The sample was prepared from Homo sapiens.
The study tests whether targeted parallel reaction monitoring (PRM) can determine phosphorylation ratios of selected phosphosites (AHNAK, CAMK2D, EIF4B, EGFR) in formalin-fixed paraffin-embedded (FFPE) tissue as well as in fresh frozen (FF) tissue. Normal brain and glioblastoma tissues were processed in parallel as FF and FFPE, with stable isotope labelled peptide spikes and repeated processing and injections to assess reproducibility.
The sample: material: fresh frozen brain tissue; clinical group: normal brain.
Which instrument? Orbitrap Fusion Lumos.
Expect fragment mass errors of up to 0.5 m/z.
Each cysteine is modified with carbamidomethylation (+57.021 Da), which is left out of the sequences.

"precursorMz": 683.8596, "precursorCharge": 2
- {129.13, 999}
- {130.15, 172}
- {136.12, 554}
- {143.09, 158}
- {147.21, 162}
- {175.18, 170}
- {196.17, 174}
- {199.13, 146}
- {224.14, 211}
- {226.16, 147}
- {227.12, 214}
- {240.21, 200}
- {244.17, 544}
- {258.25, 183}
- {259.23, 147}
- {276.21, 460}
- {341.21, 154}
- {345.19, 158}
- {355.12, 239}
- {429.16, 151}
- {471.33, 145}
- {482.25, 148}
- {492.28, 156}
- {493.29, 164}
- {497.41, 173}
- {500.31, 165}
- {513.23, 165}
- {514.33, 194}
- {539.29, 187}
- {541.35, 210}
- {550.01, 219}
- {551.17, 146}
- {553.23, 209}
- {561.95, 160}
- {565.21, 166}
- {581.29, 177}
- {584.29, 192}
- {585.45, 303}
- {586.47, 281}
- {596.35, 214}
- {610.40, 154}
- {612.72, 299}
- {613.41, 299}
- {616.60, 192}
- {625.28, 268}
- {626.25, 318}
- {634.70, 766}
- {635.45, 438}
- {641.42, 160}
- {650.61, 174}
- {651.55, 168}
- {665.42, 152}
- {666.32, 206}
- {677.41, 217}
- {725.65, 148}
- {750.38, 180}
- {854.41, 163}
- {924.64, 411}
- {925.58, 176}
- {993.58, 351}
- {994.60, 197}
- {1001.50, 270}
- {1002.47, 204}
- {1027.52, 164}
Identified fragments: 129.13 y1-H2O, 147.21 y1, 226.16 y2-H2O, 227.12 y2-NH3, 244.17 y2, 258.25 b2-H2O, 276.21 b2, 345.19 b3-H3PO4, 471.33 y4, 610.40 b5-NH3 or y11²⁺, 634.70 p-H3PO4²⁺, 641.42 y6, 924.64 y9, 925.58 y9 isotope, 993.58 y10-H3PO4, 994.60 y10-H3PO4 isotope
Best match: FKS(ph)PSVAVVQPK (prob. 0.99)
Chemical formula: C60H100N15O19P | Calculated mass: 1365.7058 Da | Error: -0.8 ppm | Matched intensity: 34% | Bonds covered: 6 of 11 | Protein: Electrogenic aspartate/glutamate antiporter SLC25A12, mitochondrial (SLC25A12, O75746) | Species: Homo sapiens | Order taken from the database: F1-K2, P4-V6, A7-V8, V9-Q10